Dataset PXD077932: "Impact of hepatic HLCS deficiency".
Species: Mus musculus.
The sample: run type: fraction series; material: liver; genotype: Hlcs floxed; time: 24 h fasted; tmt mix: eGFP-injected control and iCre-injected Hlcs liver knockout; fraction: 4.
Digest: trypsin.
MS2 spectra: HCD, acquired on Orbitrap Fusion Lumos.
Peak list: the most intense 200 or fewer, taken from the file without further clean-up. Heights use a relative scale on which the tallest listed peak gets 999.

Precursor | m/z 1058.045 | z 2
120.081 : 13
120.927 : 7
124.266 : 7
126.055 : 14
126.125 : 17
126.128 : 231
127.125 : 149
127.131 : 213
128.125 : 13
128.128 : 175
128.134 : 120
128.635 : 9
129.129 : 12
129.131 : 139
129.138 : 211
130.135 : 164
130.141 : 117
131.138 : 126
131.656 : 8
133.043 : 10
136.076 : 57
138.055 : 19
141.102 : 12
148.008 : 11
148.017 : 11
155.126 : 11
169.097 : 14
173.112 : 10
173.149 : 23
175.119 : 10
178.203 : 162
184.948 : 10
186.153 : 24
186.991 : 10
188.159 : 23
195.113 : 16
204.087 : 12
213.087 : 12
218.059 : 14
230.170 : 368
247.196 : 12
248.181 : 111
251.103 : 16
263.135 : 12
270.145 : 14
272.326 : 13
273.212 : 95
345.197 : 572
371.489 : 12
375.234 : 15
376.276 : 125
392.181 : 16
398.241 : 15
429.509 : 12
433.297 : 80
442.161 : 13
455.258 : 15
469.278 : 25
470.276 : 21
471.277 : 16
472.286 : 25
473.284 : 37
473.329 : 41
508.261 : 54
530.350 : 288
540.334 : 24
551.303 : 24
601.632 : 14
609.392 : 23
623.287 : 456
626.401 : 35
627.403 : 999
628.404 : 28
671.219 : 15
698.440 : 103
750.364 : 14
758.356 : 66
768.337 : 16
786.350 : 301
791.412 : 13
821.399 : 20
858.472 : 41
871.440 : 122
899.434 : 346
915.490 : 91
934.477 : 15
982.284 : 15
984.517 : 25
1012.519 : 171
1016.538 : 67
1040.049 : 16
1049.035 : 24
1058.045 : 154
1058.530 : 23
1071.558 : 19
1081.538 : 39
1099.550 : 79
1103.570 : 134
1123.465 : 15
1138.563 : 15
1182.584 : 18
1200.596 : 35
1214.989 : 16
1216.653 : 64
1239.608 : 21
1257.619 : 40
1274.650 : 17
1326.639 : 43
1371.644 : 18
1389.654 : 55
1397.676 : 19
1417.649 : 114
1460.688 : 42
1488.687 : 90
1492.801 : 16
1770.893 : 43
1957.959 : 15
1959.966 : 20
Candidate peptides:
1) [+229.1629]-N[+0.9840]YDYILSTGC[+57.0215]APPGK[+229.1629] | high
Molecular formula: C89[13C]8H149N19[15N]2O29S
Share of listed intensity explained: 84%
Cleavages seen: 14 of 14
From protein: Glycine N-methyltransferase (Gnmt, Q9QXF8)
Observed mass: 2114.075 Da
Order taken from the database: none
Annotation: reporter (126.13) | reporter (126.13) | reporter (127.13) | reporter (127.13) | reporter (128.13) | reporter (128.13) | reporter (128.13) | reporter (129.13) | reporter (129.13) | reporter (129.14) | reporter (130.14) | reporter (130.14) | reporter (131.14) | immonium C(cam) (133.04) | immonium Y (136.08) | int(AP-CO) (141.10) | int(AP) (169.10) | int(PP) (195.11) | int(GC[+57.0215]) (218.06) | whole tag (230.17) | b(1) (345.20) | y(1) (376.28) | int(DYI) (392.18) | y(2) (433.30) | int(YDY) (442.16) | b(2) (508.26) | y(3) (530.35) | y(4)-H2O (609.39) | b(3) (623.29) | y(4) (627.40) | y(4) 13C (628.40) | y(5) (698.44) | a(4) (758.36) | b(4)-H2O (768.34) | b(4) (786.35) | y(6) (858.47) | a(5) (871.44) | b(5) (899.43) | y(7) (915.49) | a(6) (984.52) | b(6) (1012.52) | y(8) (1016.54) | prec-H2O++ (1049.04) | prec++ (1058.05) | a(7) (1071.56) | b(7)-H2O (1081.54) | b(7) (1099.55) | y(9) (1103.57) | b(8)-H2O (1182.58) | b(8) (1200.60) | y(10) (1216.65) | b(9)-H2O (1239.61) | b(9) (1257.62) | a(10) (1389.65) | b(10) (1417.65) | a(11) (1460.69) | b(11) (1488.69) | y(12) (1492.80) | y(14) (1770.89)